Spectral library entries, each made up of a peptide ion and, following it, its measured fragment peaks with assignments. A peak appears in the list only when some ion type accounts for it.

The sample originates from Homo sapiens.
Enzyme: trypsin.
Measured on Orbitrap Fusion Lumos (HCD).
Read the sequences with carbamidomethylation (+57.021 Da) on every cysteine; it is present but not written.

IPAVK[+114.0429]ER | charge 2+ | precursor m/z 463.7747
(141.102, 157) = int PA-CO
(169.097, 153) = int PA
(175.118, 115) = y1
(183.149, 76) = a2
(211.143, 59) = b2
(304.162, 65) = y2
(407.233, 1000) = y6²⁺
(546.298, 197) = y3
(645.369, 368) = y4
(716.405, 664) = y5
(813.458, 378) = y6
Estimated probability: 0.99